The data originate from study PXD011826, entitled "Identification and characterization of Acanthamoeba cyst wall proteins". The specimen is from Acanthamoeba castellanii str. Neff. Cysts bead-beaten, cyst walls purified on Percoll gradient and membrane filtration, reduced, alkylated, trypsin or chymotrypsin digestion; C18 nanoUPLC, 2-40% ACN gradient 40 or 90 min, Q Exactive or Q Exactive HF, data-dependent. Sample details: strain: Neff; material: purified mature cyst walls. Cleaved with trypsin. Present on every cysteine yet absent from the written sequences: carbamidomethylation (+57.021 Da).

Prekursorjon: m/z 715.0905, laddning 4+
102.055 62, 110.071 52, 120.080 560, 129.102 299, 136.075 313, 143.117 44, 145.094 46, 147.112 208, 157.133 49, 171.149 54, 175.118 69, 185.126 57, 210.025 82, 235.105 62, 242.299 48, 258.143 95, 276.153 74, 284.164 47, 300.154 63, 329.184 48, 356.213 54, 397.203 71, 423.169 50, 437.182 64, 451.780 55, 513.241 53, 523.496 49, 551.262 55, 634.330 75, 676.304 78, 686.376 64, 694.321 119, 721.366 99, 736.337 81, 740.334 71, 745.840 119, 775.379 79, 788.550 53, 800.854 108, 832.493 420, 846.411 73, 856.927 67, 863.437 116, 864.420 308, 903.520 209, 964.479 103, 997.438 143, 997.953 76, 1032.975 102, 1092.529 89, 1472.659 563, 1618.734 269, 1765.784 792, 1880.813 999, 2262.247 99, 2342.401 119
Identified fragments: 147.112 [y1], 276.153 [y2], 634.330 [y6], 721.366 [y7], 863.437 [y9], 964.479 [y10], 1618.734 [y15], 1765.784 [y16], 1880.813 [y17], 997.438 [y18++], 1032.975 [y19++], 258.143 [b2], 694.321 [b5], 397.203 [b6++], 864.420 [b7], 1092.529 [b9], 997.953 [b16++], 129.102 [y1-H2O], 1472.659 [y14-NH3], 736.337 [y14-H2O++], 800.854 [y15-H2O++], 513.241 [b4-H2O], 676.304 [b5-H2O], 775.379 [b6-H2O], 846.411 [b7-H2O], 740.334 [b12-NH3++], 102.055 [a1], 157.133 [int AL-CO], 185.126 [int AL], 300.154 [int ALD], 437.182 [int LCY], 110.071 [Imm-H], 120.080 [Imm-F], 136.075 [Imm-Y]
Potential peptides:
- EKLCYVALDFEQEMHTAASSSALEK	99%
Chemical formula: C123H193N31O43S2; Calculated monoisotopic mass: 2856.3310 Da; Bond coverage: 13 of 24; Observed mass: 2856.333 Da